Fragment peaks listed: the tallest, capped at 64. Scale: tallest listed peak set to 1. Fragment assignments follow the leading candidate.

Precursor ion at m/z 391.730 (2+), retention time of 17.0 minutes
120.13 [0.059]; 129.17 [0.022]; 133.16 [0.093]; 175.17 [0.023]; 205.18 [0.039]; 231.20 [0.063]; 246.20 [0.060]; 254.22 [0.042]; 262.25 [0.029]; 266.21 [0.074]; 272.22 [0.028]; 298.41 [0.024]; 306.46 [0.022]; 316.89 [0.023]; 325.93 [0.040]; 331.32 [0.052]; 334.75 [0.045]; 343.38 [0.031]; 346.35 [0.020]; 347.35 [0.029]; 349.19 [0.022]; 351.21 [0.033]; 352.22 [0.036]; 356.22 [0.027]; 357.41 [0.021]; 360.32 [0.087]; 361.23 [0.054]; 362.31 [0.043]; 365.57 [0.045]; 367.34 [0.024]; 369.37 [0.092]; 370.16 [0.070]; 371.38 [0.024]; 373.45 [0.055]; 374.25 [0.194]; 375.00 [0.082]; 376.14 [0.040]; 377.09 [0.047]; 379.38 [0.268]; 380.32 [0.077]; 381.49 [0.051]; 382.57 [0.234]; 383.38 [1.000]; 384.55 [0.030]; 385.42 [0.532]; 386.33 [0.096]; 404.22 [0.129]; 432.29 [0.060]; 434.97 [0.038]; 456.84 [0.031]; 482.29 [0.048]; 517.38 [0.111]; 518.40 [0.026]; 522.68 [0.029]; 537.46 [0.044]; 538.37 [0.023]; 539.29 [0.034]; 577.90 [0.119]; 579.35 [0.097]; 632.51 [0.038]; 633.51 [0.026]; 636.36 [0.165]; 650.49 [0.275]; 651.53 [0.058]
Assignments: {"347.35": "y3 +VTK", "404.22": "y4 +G", "517.38": "y5 +L", "266.21": "b2 +QH", "379.38": "b3 +L", "636.36": "b6 +GVT", "129.17": "y1-H2O", "231.20": "y2-NH3", "351.21": "a3", "382.57": "parent-H2O^2+", "380.32": "b3 isotope"}
Putative peptide: QHLGVTK [tentative, 60%]; alternatively something unlisted [tentative, 40%]

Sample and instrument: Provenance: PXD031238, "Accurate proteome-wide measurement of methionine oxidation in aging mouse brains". Derived from Mus musculus. Protease for the digest: trypsin. The mass spectrometer used was Orbitrap Fusion Lumos, with CID as the fragmentation method. Fragment tolerance: 0.5 m/z.